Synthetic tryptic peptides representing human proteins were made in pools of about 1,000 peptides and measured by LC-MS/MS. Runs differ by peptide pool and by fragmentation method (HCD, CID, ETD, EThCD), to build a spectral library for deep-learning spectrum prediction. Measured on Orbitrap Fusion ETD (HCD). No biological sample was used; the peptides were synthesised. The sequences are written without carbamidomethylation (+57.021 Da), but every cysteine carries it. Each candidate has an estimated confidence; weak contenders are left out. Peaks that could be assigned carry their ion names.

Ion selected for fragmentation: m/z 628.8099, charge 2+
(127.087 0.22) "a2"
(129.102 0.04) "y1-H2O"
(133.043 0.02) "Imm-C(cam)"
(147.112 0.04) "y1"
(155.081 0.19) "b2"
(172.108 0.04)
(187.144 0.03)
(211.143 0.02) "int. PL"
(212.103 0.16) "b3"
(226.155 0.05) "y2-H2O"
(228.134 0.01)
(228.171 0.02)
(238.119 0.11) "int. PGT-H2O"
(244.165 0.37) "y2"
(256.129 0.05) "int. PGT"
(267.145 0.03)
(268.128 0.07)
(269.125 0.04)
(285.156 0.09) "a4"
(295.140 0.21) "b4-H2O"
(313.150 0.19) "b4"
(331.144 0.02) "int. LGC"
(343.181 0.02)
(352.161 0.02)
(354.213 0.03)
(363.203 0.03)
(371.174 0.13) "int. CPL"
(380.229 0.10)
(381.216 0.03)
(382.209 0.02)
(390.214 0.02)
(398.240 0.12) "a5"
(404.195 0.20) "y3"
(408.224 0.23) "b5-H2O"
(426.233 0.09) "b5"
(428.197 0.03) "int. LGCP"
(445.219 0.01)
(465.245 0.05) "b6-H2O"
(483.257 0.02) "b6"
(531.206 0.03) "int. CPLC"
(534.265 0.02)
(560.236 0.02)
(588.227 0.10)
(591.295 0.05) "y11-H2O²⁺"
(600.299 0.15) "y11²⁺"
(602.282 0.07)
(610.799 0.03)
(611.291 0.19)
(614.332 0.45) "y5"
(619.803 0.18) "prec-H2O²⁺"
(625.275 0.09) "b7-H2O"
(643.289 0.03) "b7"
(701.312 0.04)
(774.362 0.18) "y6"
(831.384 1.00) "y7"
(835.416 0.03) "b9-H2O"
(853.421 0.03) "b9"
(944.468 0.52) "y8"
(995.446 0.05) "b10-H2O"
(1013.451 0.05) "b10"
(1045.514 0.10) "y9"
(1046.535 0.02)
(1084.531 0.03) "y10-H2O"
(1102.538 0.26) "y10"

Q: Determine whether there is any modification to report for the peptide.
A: None.

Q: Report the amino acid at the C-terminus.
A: Lysine (K)

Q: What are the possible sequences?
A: GPGTLGCPLCPK
Chance of being right: 0.99

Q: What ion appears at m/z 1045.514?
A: m/z 1045.514 represents y9, namely the last 9 residues (TLGCPLCPK), charge 1+.

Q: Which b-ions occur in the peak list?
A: b2, b3, b4, b5, b6, b7, b9 and b10.

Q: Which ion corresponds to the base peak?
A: The peak at m/z 831.384 is the ion y7, which here means the last 7 residues (GCPLCPK), charge 1+.

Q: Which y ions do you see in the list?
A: y1, y2, y3, y5, y6, y7, y8, y9, y10 and y11.